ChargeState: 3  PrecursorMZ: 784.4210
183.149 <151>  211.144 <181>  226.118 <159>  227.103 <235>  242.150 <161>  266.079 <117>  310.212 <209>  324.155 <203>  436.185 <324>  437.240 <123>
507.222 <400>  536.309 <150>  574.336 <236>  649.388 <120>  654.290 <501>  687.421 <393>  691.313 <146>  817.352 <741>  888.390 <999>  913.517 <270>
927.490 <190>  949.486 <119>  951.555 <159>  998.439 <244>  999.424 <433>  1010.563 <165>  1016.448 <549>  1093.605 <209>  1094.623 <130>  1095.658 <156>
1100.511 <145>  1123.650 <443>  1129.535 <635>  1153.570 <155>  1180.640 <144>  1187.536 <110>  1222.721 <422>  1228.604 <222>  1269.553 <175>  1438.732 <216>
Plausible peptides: {"LKQLGFPEPLVIQAYFAC[Carbamidomethyl]EK": 0.99}
PTMs: carbamidomethylation on C18
Elemental formula: C111H171N25O29S
Bonds covered: 11 of 19
Protein match: UV excision repair protein RAD23 (NEMVEDRAFT_v1g246958, A7SRL4)
Protein's organism: Nematostella vectensis
Neutral mass: 2350.241 Da
Stretches of unproven order: L1-F6, P7-E8, C18-K20
Fragment assignments: internal-PL-CO = 183.149, internal-PL = 211.144, internal-PE = 227.103, internal-QL = 242.150, internal-PLV = 310.212, internal-PEP = 324.155, y_3 = 436.185, internal-PEPL = 437.240, y_4 = 507.222, internal-PEPLV = 536.309, internal-PEPLVI = 649.388, y_5 = 654.290, b_6 = 687.421, y_6 = 817.352, y_7 = 888.390, b_8 = 913.517, y_8-H2O = 998.439, y_8-NH3 = 999.424, b_9 = 1010.563, y_8 = 1016.448, a_10 = 1095.658, b_10 = 1123.650, y_9 = 1129.535, b_11 = 1222.721, y_10 = 1228.604, y_12 = 1438.732

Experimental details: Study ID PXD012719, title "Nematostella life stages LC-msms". The sample was prepared from Nematostella vectensis. Protein cleavage by trypsin. Tandem mass spectra were obtained on Q Exactive. Multiply charged fragments may be listed at their singly charged m/z, since the data were charge-deconvoluted.